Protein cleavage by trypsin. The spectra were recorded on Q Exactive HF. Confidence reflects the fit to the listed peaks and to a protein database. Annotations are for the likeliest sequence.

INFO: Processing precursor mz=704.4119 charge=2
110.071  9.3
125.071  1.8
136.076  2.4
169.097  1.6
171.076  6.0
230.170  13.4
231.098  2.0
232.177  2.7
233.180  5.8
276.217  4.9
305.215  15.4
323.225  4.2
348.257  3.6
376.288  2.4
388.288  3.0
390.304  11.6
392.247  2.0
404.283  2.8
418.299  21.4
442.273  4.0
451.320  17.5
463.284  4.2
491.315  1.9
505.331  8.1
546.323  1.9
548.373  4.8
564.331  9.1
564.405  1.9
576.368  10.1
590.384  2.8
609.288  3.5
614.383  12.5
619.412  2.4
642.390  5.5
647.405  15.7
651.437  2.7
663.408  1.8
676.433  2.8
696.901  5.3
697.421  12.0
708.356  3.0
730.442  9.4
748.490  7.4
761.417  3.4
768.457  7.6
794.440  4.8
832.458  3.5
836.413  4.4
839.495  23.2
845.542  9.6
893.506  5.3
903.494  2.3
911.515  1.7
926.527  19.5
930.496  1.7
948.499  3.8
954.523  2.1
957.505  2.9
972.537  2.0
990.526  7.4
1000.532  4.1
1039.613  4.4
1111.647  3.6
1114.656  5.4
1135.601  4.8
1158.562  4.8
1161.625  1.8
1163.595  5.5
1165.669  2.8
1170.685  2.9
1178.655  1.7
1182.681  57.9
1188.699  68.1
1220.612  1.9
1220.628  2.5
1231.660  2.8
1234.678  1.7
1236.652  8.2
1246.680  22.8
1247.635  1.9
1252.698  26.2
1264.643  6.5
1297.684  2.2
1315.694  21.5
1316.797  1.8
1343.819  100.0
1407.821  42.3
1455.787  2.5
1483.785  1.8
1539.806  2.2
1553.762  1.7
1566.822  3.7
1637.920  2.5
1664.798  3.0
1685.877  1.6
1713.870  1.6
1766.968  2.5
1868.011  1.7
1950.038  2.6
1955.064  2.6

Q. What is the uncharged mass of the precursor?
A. Taking the proton mass 1.00728 off the m/z and then multiplying by 2 gives 1406.809 Da.

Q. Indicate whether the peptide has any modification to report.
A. Yes. On the peptide: a TMTpro tag on the N-terminus, oxidation on M5 and a TMTpro tag on K7.

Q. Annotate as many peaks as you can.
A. 451.320 [y(1)]; 614.383 [y(2)]; 761.417 [y(3)]; 832.458 [y(4)]; 903.494 [y(5)]; 990.526 [y(6)]; 418.299 [b(1)]; 505.331 [b(2)]; 576.368 [b(3)]; 647.405 [b(4)]; 794.440 [b(5)]; 957.505 [b(6)]; 697.421 [y(3)-CH4SO]; 768.457 [y(4)-CH4SO]; 839.495 [y(5)-CH4SO]; 926.527 [y(6)-CH4SO]; 730.442 [b(5)-CH4SO]; 893.506 [b(6)-CH4SO]; 390.304 [a(1)]; 548.373 [a(3)]; 619.412 [a(4)]; 1407.821 [p]; 136.076 [immonium Y]; 305.215 [cleaved tag]

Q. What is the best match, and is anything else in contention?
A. [+304.2071]-ISAAM[+15.9949]YK[+304.2071]
Certainty: near certain

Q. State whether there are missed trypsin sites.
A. The peptide contains none.

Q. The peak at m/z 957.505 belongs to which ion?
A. The ion b(6) accounts for m/z 957.505: the first 6 residues (ISAAMY), charge 1+.

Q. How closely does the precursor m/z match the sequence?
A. The theoretical m/z is 704.4117, which gives an error of +0.3 ppm.